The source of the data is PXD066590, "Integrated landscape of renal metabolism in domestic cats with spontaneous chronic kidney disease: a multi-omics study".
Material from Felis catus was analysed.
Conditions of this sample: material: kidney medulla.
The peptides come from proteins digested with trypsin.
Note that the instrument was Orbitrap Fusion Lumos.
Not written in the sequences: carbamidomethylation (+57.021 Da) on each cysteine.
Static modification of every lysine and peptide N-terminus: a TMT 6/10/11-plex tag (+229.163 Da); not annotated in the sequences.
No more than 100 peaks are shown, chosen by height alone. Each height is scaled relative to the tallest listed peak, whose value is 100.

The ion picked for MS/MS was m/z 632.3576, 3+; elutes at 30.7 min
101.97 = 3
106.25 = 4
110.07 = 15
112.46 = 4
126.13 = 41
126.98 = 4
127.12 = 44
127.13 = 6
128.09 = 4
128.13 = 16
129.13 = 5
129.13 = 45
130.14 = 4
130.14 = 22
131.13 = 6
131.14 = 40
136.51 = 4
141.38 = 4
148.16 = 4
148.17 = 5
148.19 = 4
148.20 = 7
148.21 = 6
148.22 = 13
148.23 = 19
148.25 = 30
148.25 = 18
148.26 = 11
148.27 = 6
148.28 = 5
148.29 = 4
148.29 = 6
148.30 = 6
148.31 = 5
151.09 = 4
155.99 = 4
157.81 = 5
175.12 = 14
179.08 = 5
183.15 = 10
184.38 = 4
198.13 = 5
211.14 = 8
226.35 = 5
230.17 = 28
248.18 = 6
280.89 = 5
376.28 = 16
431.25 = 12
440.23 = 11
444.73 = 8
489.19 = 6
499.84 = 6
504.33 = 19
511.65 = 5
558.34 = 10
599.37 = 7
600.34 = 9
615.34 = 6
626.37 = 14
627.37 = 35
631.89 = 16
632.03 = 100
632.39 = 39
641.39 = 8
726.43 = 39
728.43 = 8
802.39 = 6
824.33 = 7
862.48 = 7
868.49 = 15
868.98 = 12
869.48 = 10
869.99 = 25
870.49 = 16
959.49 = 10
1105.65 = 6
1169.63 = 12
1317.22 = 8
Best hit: SGGPVVPIACSHQK (confidence 99%)
Modifications: only the fixed ones; Elemental formula: C77[13C]8H141N21[15N]2O23S; Precursor mass error: +0.5 ppm; Bonds covered: 9 of 13; Species: Felis catus; Precursor neutral mass: 1894.051 Da; Order taken from the database: S1-G3, P4-V5, P7-I8
Fragment assignments: tag reporter = 129.13, tag reporter = 127.12, tag reporter = 126.13, tag reporter = 131.14, b6 = 726.43, b5 = 627.37, tag ion = 230.17, tag reporter = 130.14, y2 = 504.33, y1 = 376.28, tag reporter = 128.13, Imm-H = 110.07, y8 = 1169.63, b3 = 431.25, y6 = 959.49, y4 = 728.43, y5 2+ = 444.73, y3 = 641.39, a5 = 599.37, tag reporter = 127.13, tag reporter = 131.13, tag reporter = 129.13, tag reporter = 130.14